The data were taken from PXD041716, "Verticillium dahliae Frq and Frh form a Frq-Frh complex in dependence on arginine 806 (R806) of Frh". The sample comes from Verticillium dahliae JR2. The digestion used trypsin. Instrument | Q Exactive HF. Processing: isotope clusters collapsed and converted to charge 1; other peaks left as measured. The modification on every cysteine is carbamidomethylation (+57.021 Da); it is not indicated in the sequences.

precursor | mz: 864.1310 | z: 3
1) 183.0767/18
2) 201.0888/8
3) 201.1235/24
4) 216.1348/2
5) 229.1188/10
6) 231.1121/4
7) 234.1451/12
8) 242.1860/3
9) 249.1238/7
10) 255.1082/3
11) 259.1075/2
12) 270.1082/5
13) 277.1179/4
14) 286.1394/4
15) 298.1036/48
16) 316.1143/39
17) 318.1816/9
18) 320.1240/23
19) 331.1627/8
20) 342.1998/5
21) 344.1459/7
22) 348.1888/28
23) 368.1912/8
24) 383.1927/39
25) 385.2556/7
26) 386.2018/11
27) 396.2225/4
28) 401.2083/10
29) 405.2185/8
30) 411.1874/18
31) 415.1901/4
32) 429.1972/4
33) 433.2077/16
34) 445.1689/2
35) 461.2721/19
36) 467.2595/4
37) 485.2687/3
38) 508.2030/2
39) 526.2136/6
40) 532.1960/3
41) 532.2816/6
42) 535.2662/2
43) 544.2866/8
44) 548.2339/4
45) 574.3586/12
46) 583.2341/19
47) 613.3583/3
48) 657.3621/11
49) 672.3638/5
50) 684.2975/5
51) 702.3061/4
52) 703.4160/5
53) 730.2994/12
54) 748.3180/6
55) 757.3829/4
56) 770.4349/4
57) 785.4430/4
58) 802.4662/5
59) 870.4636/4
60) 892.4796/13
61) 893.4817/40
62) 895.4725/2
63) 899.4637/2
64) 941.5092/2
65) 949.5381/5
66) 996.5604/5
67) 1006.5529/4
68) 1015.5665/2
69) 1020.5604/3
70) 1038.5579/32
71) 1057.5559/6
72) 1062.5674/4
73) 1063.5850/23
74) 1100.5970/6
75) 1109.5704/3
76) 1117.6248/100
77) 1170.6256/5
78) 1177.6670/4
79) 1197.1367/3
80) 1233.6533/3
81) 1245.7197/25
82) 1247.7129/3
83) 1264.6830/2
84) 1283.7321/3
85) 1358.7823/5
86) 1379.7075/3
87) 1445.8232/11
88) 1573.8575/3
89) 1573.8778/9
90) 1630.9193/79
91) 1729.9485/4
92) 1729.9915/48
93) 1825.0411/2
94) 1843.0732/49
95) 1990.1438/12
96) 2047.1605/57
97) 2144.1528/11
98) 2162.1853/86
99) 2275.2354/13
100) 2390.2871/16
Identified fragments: 183.0767 is b2-H2O | 201.0888 is b2 | 201.1235 is int. SL | 216.1348 is y2-H2O | 229.1188 is int. DI | 234.1451 is y2 | 242.1860 is int. LK | 286.1394 is int. IDG | 298.1036 is b3-H2O | 316.1143 is b3 | 318.1816 is int. GFL | 320.1240 is int. DGF | 331.1627 is y3-NH3 | 342.1998 is int. VEI | 344.1459 is int. DID | 348.1888 is y3 | 411.1874 is b4-H2O | 429.1972 is b4 | 433.2077 is int. IDGF | 461.2721 is y4 | 526.2136 is b5-H2O | 574.3586 is y5 | 583.2341 is b6-H2O | 657.3621 is int. PAFVEI | 730.2994 is b7-H2O | 748.3180 is b7 | 785.4430 is y7-NH3 | 802.4662 is y7 | 949.5381 is y8 | 1015.5665 is y20-NH3 2+ | 1020.5604 is y9 | 1100.5970 is y10-NH3 | 1117.6248 is y10 | 1170.6256 is b23-NH3 2+ | 1245.7197 is y11 | 1445.8232 is y13 | 1573.8778 is y15 | 1630.9193 is y16 | 1729.9915 is y17 | 1825.0411 is y18-H2O | 1843.0732 is y18 | 1990.1438 is y19 | 2047.1605 is y20 | 2144.1528 is y21-H2O | 2162.1853 is y21 | 2390.2871 is y23
Likeliest peptide: EADIDGFLVGGASLKPAFVEIINSK
Conf.: 99%
Close rivals: nothing close
PTMs: none; Calculated monoisotopic mass: 2589.3690 Da; Precursor mass error: +0.8 ppm; Explained intensity: 71%; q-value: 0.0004; Neutral mass: 2589.371 Da; Residues the ladder does not order: E1-A2, G11-A12, S13-L14, V19-E20, S24-K25